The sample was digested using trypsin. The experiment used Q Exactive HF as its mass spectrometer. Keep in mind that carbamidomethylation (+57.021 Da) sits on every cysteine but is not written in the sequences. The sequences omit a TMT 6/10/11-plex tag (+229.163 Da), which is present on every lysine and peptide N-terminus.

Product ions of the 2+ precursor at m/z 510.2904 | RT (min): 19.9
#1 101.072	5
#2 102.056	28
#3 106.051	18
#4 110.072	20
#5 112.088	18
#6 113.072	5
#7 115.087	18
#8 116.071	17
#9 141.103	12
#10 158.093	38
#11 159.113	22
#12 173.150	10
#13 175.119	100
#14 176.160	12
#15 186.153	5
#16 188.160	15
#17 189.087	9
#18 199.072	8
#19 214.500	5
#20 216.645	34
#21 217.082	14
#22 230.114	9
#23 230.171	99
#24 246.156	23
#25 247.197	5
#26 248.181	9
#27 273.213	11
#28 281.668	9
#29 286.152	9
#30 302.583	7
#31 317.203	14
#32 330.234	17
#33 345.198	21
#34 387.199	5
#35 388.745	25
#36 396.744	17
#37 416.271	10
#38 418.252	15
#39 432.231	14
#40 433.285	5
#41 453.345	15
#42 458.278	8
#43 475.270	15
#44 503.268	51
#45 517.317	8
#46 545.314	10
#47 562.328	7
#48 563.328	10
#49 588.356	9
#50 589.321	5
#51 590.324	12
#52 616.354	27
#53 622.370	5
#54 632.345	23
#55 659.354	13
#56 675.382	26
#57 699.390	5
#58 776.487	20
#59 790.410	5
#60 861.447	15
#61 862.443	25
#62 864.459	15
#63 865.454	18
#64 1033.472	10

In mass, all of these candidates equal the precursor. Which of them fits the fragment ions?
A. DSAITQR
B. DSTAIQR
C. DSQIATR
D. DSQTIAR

Best fit: A

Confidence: very strong, 98%
Peak assignments: 175.119 y1 +R | 517.317 y4 +ITQ | 588.356 y5 +A | 675.382 y6 +S | 345.198 b1 +D | 432.231 b2 +S | 503.268 b3 +A | 616.354 b4 +I | 158.093 y1-NH3 | 286.152 y2-NH3 | 387.199 y3-NH3 | 699.390 b5-H2O | 317.203 a1 | 475.270 a3 | 101.072 immonium Q | 112.088 immonium R-NH3 | 230.171 intact tag